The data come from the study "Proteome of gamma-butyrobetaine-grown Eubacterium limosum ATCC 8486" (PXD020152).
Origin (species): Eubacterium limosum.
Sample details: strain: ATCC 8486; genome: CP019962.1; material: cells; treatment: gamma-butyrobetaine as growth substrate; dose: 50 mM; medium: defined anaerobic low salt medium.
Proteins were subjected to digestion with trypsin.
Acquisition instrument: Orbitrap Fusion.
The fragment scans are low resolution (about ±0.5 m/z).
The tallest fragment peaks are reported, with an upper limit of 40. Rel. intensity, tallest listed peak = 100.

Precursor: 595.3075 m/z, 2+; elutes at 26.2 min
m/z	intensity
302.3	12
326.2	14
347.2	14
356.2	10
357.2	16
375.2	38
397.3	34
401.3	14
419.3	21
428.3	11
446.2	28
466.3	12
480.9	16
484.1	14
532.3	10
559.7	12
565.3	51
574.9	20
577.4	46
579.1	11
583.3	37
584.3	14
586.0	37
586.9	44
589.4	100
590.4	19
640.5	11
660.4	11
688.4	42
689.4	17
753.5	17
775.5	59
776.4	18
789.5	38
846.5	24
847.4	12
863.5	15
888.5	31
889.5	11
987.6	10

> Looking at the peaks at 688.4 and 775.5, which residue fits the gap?
The match is serine (S): gap 87.1, residue mass 87.0.

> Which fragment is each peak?
y3 +EDR 419.3 | y4 +L 532.3 | y5 +G 589.4 | y6 +V 688.4 | y7 +S 775.5 | y8 +A 846.5 | y3-H2O 401.3 | b3-H2O 326.2 | b4-H2O 397.3 | b7-H2O 640.5 | b8-H2O 753.5 | a10 987.6 | precursor-H2O++ 586.0 | y5 13C 590.4 | y6 13C 689.4 | y7 13C 776.4 | y8 13C 847.4

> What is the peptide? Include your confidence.
ETLASVGLEDR
Match probability: 99%

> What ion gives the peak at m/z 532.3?
The ion y4 gives the peak at m/z 532.3; it corresponds to the last 4 residues (LEDR), charge 1+.

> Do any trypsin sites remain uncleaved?
None present.

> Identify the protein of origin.
ABC transporter ATP-binding protein (PTZ04_02655, A0ABT5UJQ7), residues 122 to 132; number of other genes with the same peptide: 2.

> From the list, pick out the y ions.
y3, y4, y5, y6, y7 and y8.